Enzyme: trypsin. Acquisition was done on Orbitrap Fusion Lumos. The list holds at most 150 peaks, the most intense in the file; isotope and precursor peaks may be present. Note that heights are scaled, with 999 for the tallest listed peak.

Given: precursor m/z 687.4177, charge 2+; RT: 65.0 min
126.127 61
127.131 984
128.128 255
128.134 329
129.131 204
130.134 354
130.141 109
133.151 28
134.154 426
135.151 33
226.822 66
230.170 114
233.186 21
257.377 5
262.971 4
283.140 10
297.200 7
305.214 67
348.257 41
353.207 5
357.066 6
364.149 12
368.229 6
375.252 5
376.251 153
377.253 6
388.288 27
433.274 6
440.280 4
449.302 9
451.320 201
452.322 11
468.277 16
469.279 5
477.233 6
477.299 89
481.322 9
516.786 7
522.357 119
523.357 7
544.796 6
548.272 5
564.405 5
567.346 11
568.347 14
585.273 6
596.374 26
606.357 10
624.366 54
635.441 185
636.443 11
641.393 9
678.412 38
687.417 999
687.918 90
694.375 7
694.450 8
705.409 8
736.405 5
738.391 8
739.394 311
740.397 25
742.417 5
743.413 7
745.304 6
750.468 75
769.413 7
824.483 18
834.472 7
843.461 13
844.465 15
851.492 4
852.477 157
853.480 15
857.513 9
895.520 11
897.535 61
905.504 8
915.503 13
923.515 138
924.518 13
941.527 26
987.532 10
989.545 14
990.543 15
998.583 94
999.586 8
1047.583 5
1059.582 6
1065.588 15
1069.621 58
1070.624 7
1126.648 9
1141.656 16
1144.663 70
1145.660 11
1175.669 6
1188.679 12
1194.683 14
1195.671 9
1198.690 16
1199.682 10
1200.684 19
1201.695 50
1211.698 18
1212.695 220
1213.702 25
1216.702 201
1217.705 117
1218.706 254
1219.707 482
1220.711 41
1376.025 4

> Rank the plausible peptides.
1. (+304.21)-ATFDLAK(+304.21) - 0.99

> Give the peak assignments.
  126.127 reporter ion
  127.131 reporter ion
  128.128 reporter ion
  128.134 reporter ion
  129.131 reporter ion
  130.134 reporter ion
  130.141 reporter ion
  133.151 reporter ion
  134.154 reporter ion
  135.151 reporter ion
  305.214 intact tag
  348.257 a1
  364.149 int(TFD)
  376.251 b1
  377.253 b1 iso1
  449.302 a2
  451.320 y1
  452.322 y1 iso1
  477.233 int(TFDL)
  477.299 b2
  522.357 y2
  523.357 y2 iso1
  596.374 a3
  606.357 b3-H2O
  624.366 b3
  635.441 y3
  636.443 y3 iso1
  678.412 precursor-H2O^2
  687.417 precursor^2
  687.918 precursor^2 iso1
  739.394 b4
  740.397 b4 iso1
  750.468 y4
  824.483 a5
  834.472 b5-H2O
  852.477 b5
  853.480 b5 iso1
  895.520 a6
  897.535 y5
  905.504 b6-H2O
  923.515 b6
  924.518 b6 iso1
  998.583 y6
  999.586 y6 iso1

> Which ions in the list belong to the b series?
b1, b2, b3, b4, b5 and b6.